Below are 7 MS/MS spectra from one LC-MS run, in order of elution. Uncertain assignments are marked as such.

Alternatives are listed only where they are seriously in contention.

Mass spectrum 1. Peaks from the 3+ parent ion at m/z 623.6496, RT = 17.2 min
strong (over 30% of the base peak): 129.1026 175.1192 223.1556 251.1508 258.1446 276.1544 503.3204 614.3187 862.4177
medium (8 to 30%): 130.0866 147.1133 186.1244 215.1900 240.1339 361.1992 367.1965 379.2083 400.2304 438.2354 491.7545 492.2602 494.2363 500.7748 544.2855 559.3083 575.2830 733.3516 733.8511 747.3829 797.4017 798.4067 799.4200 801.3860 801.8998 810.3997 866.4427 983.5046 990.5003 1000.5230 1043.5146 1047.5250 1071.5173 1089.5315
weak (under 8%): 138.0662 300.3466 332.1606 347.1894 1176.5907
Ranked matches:
1) HLQDKAEGKDEDVKEK (secure, 99%)
Modifications: none | Error: -0.3 ppm | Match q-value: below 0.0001 | Protein: Pre-mRNA cleavage complex 2 protein Pcf11 (Pcf11, G3X9Z4) | Taxon: Mus musculus | Precursor neutral mass: 1867.927 Da
Annotation: 129.1026 is y1-H2O+, 130.0866 is y1-NH3+, 147.1133 is y1+, 186.1244 is internal GK, 223.1556 is a2+, 251.1508 is b2+, 258.1446 is y2-H2O+, 276.1544 is y2+, 347.1894 is b6++, 361.1992 is b3-H2O+, 379.2083 is b3+, 494.2363 is b4+, 503.3204 is y4+, 733.3516 is b13++, 733.8511 is b13++ isotope, 747.3829 is y6+, 797.4017 is b14++, 801.3860 is y14-NH3++, 862.4177 is y7+, 866.4427 is y15++, 990.5003 is y8+, 1047.5250 is y9+, 1176.5907 is y10+

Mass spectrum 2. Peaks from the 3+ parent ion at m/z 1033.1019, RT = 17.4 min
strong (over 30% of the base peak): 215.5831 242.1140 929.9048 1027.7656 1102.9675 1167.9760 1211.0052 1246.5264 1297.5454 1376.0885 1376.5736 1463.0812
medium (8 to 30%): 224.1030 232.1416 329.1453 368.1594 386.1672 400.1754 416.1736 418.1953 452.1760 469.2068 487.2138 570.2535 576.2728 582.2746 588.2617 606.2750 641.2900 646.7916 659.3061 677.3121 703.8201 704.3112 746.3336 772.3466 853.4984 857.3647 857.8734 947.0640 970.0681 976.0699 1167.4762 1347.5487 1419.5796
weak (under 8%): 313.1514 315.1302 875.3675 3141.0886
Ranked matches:
1) ATSSGTTASEGSSDGSGNHNEGSTGREGTGEGR (secure, 99%)
Modifications: none | Error: -0.3 ppm | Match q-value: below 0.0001 | Protein: Trinucleotide repeat-containing gene 6C protein (Tnrc6c, Q3UHC0) | Taxon: Mus musculus | Precursor neutral mass: 3096.284 Da
Annotation: 232.1416 is y2+, 242.1140 is b3-H2O+, 329.1453 is b4-H2O+, 386.1672 is b5-H2O+, 487.2138 is b6-H2O+, 576.2728 is y6+, 582.2746 is y12++, 588.2617 is b7-H2O+, 606.2750 is b7+, 646.7916 is y13++, 659.3061 is b8-H2O+, 677.3121 is b8+, 703.8201 is y14++, 746.3336 is b9-H2O+, 772.3466 is y15++, 857.8734 is y17++, 875.3675 is b10-H2O+, 929.9048 is y19++, 1102.9675 is y23++, 1167.4762 is y24++, 1167.9760 is y24++ isotope, 1211.0052 is y25++, 1246.5264 is y26++, 1347.5487 is y28++, 1376.0885 is y29++, 1419.5796 is y30++, 1463.0812 is y31++

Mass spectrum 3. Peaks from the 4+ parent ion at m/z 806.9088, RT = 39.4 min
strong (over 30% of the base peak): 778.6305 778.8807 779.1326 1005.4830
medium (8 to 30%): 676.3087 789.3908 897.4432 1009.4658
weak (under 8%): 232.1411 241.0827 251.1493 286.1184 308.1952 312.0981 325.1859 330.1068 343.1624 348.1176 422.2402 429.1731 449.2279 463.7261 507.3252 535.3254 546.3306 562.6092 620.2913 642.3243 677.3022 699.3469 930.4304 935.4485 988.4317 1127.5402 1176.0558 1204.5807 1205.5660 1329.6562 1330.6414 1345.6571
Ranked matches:
1) IPPLNPGQGPGPNKGDTRGPPNHHLGPMSER (probable, 90%)
Modifications: none | Error: +0.1 ppm | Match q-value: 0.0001 | Protein: pre-mRNA 3' end processing protein WDR33 (Wdr33, Q8K4P0) | Taxon: Mus musculus | Precursor neutral mass: 3223.606 Da
Annotation: 286.1184 is internal GPM, 308.1952 is b3+, 325.1859 is internal PLN, 422.2402 is internal PPLN, 463.7261 is y8++, 507.3252 is a5+, 535.3254 is b5+, 562.6092 is y15+++, 676.3087 is y6+, 778.6305 is y30++++, 778.8807 is y30++++ isotope, 779.1326 is y30++++ 2nd isotope, 789.3908 is y7+, 897.4432 is y26+++, 935.4485 is y27+++, 1005.4830 is y29+++, 1127.5402 is y21++, 1176.0558 is y22++, 1204.5807 is y23++, 1345.6571 is y26++

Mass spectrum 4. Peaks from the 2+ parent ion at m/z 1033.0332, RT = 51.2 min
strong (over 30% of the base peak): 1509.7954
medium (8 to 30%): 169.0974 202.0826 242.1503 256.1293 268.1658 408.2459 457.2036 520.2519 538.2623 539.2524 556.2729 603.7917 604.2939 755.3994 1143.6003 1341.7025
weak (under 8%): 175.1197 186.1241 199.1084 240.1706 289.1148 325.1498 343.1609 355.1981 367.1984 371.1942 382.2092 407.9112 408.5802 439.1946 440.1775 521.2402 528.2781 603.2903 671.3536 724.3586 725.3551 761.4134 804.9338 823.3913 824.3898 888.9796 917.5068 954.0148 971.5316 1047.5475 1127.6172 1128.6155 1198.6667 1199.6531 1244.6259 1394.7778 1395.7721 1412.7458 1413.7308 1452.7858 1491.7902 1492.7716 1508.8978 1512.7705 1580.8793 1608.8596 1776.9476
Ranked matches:
1) NSSPAVPAPTPEGVQAVNTTK (secure, 99%)
Modifications: none | Error: +1.5 ppm | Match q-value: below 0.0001 | Protein: Treacle protein (Tcof1, O08784) | Taxon: Mus musculus | Precursor neutral mass: 2064.052 Da
Annotation: 169.0974 is internal PA, 199.1084 is internal PT, 202.0826 is b2+, 256.1293 is internal SPA, 268.1658 is internal PAV, 289.1148 is b3+, 343.1609 is internal SSPA, 355.1981 is internal SPAV, 367.1984 is internal PAPT, 439.1946 is b5-H2O+, 440.1775 is b5-NH3+, 457.2036 is b5+, 528.2781 is a6+, 538.2623 is b6-H2O+, 556.2729 is b6+, 671.3536 is y13++, 724.3586 is b8+, 755.3994 is y15++, 761.4134 is y7+, 804.9338 is y16++, 888.9796 is y18++, 917.5068 is y9+, 1143.6003 is y11+, 1341.7025 is y13+, 1412.7458 is y14+, 1491.7902 is y15-H2O+, 1492.7716 is y15-NH3+, 1509.7954 is y15+, 1608.8596 is y16+, 1776.9476 is y18+

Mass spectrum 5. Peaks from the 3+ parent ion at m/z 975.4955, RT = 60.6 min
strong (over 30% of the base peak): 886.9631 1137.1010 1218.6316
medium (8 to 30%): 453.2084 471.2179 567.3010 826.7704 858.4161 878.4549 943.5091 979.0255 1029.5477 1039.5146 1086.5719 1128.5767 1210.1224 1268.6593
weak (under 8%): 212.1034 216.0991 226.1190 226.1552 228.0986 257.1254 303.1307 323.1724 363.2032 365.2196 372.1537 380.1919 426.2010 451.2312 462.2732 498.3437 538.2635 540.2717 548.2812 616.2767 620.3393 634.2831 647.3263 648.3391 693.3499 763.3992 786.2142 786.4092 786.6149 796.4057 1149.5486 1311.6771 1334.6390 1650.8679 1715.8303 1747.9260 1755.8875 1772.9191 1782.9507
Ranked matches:
1) GSGTSVYTNTALPPANYQGNNYRPLLR (probable, 90%)
Modifications: none | Error: +2.4 ppm | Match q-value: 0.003 | Protein: 5'-3' exoribonuclease 2 (Xrn2, Q9DBR1) | Taxon: Mus musculus | Precursor neutral mass: 2923.465 Da
Annotation: 216.0991 is internal TN, 303.1307 is b4+, 372.1537 is b5-H2O+, 380.1919 is internal PPAN, 471.2179 is b6-H2O+, 498.3437 is y4+, 634.2831 is b7-H2O+, 878.4549 is y15-NH3++, 886.9631 is y15++, 943.5091 is y16++, 979.0255 is y17++, 1029.5477 is y18++, 1086.5719 is y19++, 1128.5767 is y20-NH3++, 1137.1010 is y20++, 1210.1224 is y21-NH3++, 1218.6316 is y21++, 1311.6771 is y23++, 1755.8875 is y15-NH3+, 1772.9191 is y15+

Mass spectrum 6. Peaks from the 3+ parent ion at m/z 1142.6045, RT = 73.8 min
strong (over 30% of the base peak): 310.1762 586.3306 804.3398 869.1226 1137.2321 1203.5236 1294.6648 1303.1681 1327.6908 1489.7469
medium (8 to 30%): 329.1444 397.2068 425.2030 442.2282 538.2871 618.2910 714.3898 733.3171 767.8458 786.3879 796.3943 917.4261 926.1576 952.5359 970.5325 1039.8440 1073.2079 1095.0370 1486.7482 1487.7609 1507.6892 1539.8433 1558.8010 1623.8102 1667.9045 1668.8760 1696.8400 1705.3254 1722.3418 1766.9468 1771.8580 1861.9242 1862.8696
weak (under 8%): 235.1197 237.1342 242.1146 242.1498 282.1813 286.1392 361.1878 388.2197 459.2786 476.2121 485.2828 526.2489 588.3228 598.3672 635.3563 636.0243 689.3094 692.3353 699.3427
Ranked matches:
1) DNVILSDIRKPPAHVFHSGPFVYANILDYK (uncertain, 60%)
Precursor neutral mass: 3424.792 Da
Annotation: 310.1762 is y2+, 329.1444 is b3+, 425.2030 is y3+, 442.2282 is b4+, 538.2871 is y4+, 970.5325 is b17++, 1486.7482 is y13+, 1487.7609 is y13+ isotope, 1539.8433 is b14-NH3+, 1558.8010 is b28++, 1623.8102 is y14+

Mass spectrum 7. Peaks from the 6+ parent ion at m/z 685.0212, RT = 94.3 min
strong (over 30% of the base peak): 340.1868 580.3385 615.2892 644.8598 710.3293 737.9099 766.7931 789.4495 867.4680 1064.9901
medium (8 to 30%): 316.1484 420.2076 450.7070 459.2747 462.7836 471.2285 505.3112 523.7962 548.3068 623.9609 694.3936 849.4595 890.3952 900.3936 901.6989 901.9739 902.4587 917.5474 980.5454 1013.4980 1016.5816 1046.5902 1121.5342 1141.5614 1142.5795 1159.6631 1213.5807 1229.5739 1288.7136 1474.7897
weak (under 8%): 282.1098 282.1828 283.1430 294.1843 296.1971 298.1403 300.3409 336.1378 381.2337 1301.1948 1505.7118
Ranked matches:
1) YLPELMAEKDSLDPSFTHAMQLLSVEIEKIQKGESK (probable, 90%)
Modifications: none | Error: +0.9 ppm | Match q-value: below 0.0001 | Protein: KH domain-containing, RNA-binding, signal transduction-associated protein 1 (Khdrbs1, Q60749) | Taxon: Mus musculus | Precursor neutral mass: 4104.084 Da
Annotation: 298.1403 is internal DSL-H2O, 316.1484 is internal DSL, 340.1868 is internal LPE, 420.2076 is y4+, 459.2747 is y8++, 471.2285 is internal PELM, 523.7962 is y9++, 548.3068 is y5+, 580.3385 is y10++, 644.8598 is y11++, 694.3936 is y12++, 737.9099 is y13++, 789.4495 is y7+, 867.4680 is y23+++, 917.5474 is y8+, 980.5454 is y17++, 1046.5902 is y9+, 1064.9901 is b19-NH3++, 1159.6631 is y10+, 1288.7136 is y11+, 1474.7897 is y13+, 1505.7118 is b13+

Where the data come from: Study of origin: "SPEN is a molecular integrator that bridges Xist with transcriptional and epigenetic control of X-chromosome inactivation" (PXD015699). Organism: Mus musculus. Digested with trypsin. Run on Q Exactive HF-X, fragmented with HCD.